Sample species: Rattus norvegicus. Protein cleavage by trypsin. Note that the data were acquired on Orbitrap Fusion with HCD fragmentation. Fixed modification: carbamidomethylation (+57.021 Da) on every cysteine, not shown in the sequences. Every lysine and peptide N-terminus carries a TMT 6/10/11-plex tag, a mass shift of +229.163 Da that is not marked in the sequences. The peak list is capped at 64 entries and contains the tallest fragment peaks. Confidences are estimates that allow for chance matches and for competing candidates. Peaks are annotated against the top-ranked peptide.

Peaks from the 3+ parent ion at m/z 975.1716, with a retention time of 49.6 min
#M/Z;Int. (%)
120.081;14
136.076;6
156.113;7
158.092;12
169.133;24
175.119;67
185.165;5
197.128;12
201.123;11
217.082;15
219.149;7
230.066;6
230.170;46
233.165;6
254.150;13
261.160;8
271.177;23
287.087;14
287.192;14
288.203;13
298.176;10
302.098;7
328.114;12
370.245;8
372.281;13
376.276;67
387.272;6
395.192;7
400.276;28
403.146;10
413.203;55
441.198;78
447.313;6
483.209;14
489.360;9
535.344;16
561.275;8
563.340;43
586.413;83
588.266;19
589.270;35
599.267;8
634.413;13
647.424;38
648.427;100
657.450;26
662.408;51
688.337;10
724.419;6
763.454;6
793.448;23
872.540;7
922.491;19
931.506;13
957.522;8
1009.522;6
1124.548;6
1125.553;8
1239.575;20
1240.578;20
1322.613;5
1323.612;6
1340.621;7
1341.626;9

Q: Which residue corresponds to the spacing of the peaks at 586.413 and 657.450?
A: The residue matching the gap of 71.037 is alanine (A), residue mass 71.037.

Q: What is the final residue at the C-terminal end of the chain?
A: Lysine, symbol K.

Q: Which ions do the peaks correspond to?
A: Imm-Y = 136.076 | whole tag = 230.170 | b(1) = 287.192 | internal-TPV = 298.176 | internal-DAD = 302.098 | a(2) = 372.281 | y(1) = 376.276 | b(2) = 400.276 | internal-TDAD = 403.146 | internal-DTPV = 413.203 | y(2) = 489.360 | a(3) = 535.344 | b(3) = 563.340 | y(3) = 586.413 | internal-PVTDAD = 599.267 | a(4) = 634.413 | y(4) = 657.450 | b(4) = 662.408 | b(5) = 793.448 | y(6) = 872.540 | b(6) = 922.491 | b(7) = 1009.522 | b(8) = 1124.548 | b(8) 13C = 1125.553 | b(9) = 1239.575 | b(9) 13C = 1240.578 | b(10)-H2O = 1322.613 | b(10)-H2O 13C = 1323.612 | b(10) = 1340.621 | b(10) 13C = 1341.626

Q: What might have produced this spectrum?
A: GIYVMESDDTPVTDADLSQAPIK, high, 99%

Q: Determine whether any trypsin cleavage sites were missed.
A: It has none.